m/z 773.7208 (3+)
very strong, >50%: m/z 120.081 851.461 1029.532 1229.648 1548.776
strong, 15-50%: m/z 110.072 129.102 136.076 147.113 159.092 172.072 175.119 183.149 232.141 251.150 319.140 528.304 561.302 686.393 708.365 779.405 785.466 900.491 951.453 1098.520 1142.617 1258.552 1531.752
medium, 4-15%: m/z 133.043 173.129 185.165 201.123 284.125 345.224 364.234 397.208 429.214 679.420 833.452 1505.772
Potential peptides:
#1 LHLTTID(cam)PIC(cam)FGDAFTGVER: strong
Precursor error: +1.7 ppm
Explained intensity: 41%
Bond coverage: 11 of 19
Taxon: Nematostella vectensis
Stretches of unproven order: L1-H2, T4-I6, P8-I9, G12-D13, T16-E19
What each peak is: 175.119: y1+ | 561.302: y5+ | 708.365: y6+ | 779.405: y7+ | 951.453: y9+ | 1098.520: y10+ | 1258.552: y11+ | 251.150: b2+ | 364.234: b3+ | 679.420: b6+ | 851.461: b7+ | 833.452: b7-H2O+ | 110.072: imm. H | 120.081: imm. F | 133.043: imm. C(cam)

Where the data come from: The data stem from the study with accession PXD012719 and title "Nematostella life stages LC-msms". The sample comes from Nematostella vectensis. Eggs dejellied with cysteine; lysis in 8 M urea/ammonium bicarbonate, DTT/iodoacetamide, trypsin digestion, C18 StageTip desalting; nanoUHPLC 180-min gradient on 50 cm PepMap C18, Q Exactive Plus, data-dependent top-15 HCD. The peptides result from digestion with trypsin. Where isotope peaks gave a fragment's charge, it was converted to its singly charged m/z.